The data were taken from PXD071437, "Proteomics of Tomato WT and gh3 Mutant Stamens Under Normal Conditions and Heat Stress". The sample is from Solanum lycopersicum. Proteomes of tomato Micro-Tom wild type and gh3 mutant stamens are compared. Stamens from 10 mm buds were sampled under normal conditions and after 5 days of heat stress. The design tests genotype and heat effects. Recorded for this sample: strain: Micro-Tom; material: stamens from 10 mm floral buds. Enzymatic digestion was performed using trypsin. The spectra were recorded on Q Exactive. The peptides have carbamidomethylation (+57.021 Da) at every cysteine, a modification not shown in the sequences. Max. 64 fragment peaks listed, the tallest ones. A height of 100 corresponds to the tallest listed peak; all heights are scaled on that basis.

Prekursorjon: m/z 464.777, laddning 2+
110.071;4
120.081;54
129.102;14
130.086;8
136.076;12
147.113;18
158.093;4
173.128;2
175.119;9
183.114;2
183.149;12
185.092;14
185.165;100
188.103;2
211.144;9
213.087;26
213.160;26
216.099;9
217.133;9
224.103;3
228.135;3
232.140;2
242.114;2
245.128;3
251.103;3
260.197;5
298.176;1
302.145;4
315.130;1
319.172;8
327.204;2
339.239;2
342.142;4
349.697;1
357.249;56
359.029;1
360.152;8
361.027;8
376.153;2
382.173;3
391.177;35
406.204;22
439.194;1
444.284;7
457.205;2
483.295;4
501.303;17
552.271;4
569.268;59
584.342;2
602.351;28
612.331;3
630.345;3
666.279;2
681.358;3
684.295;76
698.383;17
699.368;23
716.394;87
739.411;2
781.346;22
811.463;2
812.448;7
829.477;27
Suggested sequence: VLNTGSPIK [99%]
Modifications: none; Calculated mass: 927.5389 Da; Intensity explained: 57%; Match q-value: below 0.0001; Taxon: Solanum lycopersicum
Fragment matches: 147.11 = y1, 260.20 = y2, 357.25 = y3, 444.28 = y4, 501.30 = y5, 602.35 = y6, 716.39 = y7, 829.48 = y8, 213.16 = b2, 327.20 = b3, 129.10 = y1-H2O, 130.09 = y1-NH3, 339.24 = y3-H2O, 483.30 = y5-H2O, 584.34 = y6-H2O, 698.38 = y7-H2O, 699.37 = y7-NH3, 349.70 = y7-H2O 2+, 811.46 = y8-H2O, 812.45 = y8-NH3, 185.17 = a2, 183.15 = internal PI-CO, 185.09 = internal SP, 188.10 = internal NT-CO, 211.14 = internal PI, 216.10 = internal NT, 224.10 = internal GSP-H2O, 228.14 = internal LN, 242.11 = internal GSP, 298.18 = internal SPI, 360.15 = internal NTGS